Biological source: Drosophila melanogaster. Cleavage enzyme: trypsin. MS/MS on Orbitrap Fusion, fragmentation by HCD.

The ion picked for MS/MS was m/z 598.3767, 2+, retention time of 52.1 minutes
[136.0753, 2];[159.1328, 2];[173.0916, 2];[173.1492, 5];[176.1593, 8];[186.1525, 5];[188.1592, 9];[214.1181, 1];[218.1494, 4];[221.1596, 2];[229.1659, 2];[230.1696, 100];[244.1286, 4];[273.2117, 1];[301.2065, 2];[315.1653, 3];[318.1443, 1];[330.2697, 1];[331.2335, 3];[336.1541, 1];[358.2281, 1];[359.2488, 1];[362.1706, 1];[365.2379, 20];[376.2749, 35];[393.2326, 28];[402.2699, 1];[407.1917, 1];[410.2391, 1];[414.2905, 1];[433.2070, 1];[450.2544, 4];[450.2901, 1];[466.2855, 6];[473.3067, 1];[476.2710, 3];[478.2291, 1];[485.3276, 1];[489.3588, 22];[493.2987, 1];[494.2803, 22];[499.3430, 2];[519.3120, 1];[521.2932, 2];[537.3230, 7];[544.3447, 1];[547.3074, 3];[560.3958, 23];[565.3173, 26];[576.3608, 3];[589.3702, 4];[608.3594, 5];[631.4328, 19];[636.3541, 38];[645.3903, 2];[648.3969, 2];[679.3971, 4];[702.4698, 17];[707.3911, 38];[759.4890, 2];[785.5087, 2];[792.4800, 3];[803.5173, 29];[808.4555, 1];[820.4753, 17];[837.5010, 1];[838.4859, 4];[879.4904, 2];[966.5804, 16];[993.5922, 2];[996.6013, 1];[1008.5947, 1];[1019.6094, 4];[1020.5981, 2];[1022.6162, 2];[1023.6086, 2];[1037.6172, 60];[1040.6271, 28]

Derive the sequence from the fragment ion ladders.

Taking the precursor at m/z 598.3767 with its charge of 2+, we get a neutral mass of 1194.739 Da.

y ladder from the C-terminus, baseline water + proton = 19.018:
y1 376.2749: +357.2571 = K(+229.16)
y2 489.3588: +113.0839 = L/I
y3 560.3958: +71.0370 = A
y4 631.4328: +71.0370 = A
y5 702.4698: +71.0370 = A
y6 803.5173: +101.0475 = T
What remains between the final y ion and the whole peptide (MH+)? 392.23 = Y with the terminal +229.16

Beginning at a proton (1.007), read the b ions from the N-terminus:
b1 393.2326: +392.2253 = Y with the terminal +229.16
b2 494.2803: +101.0477 = T
b3 565.3173: +71.0370 = A
b4 636.3541: +71.0368 = A
b5 707.3911: +71.0370 = A
b6 820.4753: +113.0842 = L/I
How far from the last b ion to MH+ minus water? 357.26 = K(+229.16)

The sequence assigned to this spectrum is (tmt)-YTAAALK(tmt), and its computed mass is 1194.738 Da. The steps do not tell L from I, so the letters chosen there are not shown by the ladders.

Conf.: near certain
Annotation:
immonium Y: 136.0753
int TA: 173.0916
int AAA: 214.1181
intact tag: 230.1696
int TAA: 244.1286
int TAAA: 315.1653
y1-17: 359.2488
a1: 365.2379
y1: 376.2749
b1: 393.2326
a2: 466.2855
b2-18: 476.2710
y2: 489.3588
b2: 494.2803
a3: 537.3230
b3-18: 547.3074
y3: 560.3958
b3: 565.3173
prec-18(2+): 589.3702
a4: 608.3594
y4: 631.4328
b4: 636.3541
a5: 679.3971
y5: 702.4698
b5: 707.3911
y6-18: 785.5087
a6: 792.4800
y6: 803.5173
b6: 820.4753